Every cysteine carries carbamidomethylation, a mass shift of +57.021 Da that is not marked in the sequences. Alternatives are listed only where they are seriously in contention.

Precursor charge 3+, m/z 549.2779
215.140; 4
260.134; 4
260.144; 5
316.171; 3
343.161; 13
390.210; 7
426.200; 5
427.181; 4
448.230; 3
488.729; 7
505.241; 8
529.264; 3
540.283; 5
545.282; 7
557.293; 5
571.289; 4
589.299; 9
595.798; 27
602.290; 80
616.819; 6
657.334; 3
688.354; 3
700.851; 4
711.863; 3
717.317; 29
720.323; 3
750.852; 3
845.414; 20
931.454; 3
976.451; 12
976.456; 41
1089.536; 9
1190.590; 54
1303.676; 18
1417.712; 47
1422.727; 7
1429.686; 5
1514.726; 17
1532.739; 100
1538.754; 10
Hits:
- IDNITLMKDPDTNR	confident, 99%
Modifications: none
Molecular formula: C68H116N20O25S
Monoisotopic mass: 1644.8141 Da
Precursor error: -1.4 ppm
Cleavages seen: 11 of 13
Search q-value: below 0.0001
Observed mass: 1644.812 Da
Order not shown by the fragments: T12-R14
Peak annotations: 390.210 (y_3) | 505.241 (y_4) | 602.290 (y_5) | 717.317 (y_6) | 845.414 (y_7) | 976.451 (y_8) | 488.729 (y_8++) | 1089.536 (y_9) | 1190.590 (y_10) | 595.798 (y_10++) | 1303.676 (y_11) | 1417.712 (y_12) | 1532.739 (y_13) | 343.161 (b_3) | 557.293 (b_5) | 700.851 (y_12-NH3++) | 1514.726 (y_13-H2O) | 215.140 (internal-IT) | 260.144 (internal-MK)

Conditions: Species sampled: Adineta vaga. The digesting enzyme was trypsin. Measurements were performed with timsTOF Pro as the instrument.